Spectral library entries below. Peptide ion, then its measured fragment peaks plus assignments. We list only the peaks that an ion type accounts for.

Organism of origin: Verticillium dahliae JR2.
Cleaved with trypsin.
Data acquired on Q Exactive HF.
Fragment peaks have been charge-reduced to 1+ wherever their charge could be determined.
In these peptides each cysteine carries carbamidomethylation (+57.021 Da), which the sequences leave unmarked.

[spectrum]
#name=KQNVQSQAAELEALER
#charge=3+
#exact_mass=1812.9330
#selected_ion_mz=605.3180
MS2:
  143.082,13 "internal AA"
  173.092,6 "internal AE-CO"
  175.119,53 "y1"
  198.087,12 "internal QS-H2O"
  201.087,13 "internal AE"
  215.139,18 "internal EL-CO"
  216.098,16 "internal QS"
  240.135,7 "b2-NH3"
  243.134,11 "internal EL"
  287.135,6 "y2-NH3"
  304.161,13 "y2"
  314.172,6 "internal AEL"
  417.247,17 "y3"
  442.732,11 "b8^2"
  470.269,22 "b4"
  488.284,73 "y4"
  598.332,21 "b5"
  599.322,11 "b11^2"
  617.328,100 "y5"
  685.360,6 "b6"
  730.409,85 "y6"
  796.381,12 "b7-NH3"
  813.418,22 "b7"
  841.435,16 "y7-H2O"
  842.425,6 "y7-NH3"
  859.456,87 "y7"
  867.432,5 "b8-NH3"
  884.458,22 "b8"
  930.489,68 "y8"
  955.501,5 "b9"
  1001.526,42 "y9"
  1084.525,18 "b10"
  1180.594,17 "b11-NH3"
Confidence: near certain

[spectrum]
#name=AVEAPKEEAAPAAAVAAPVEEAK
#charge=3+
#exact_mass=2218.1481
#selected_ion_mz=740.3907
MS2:
  169.097,18 "internal AP"
  169.134,5 "internal PV-CO"
  171.113,12 "b2"
  197.129,5 "internal PV"
  218.150,5 "y2"
  226.155,3 "internal PK"
  240.134,30 "internal AAP"
  242.150,4 "internal AAV"
  268.165,2 "internal APV"
  300.155,9 "b3"
  311.172,16 "internal AAPA"
  326.170,8 "internal PVE"
  329.182,4 "y3-H2O"
  330.130,3 "internal EEA"
  347.192,4 "y3"
  371.193,6 "b4"
  397.208,3 "internal VEAP"
  410.241,3 "internal PAAAV"
  455.213,10 "internal PVEE"
  458.223,3 "y4-H2O"
  463.236,4 "b9^2"
  468.247,3 "b5"
  476.235,10 "y4"
  526.251,9 "internal PVEEA"
  555.280,7 "internal PKEEA"
  575.299,2 "y5"
  626.315,44 "internal PKEEAA"
  653.832,5 "b14^2"
  654.347,5 "y6-H2O"
  672.357,65 "y6"
  725.385,5 "b7"
  743.394,41 "y7"
  814.431,68 "y8"
  913.503,32 "y9"
  925.460,14 "b9"
  978.487,6 "b10-H2O"
  984.540,20 "y10"
  996.500,100 "b10"
  1055.583,6 "y11"
  1093.551,23 "b11"
  1126.602,4 "y12"
  1164.591,30 "b12"
  1223.666,2 "y13"
  1235.628,21 "b13"
Confidence: near certain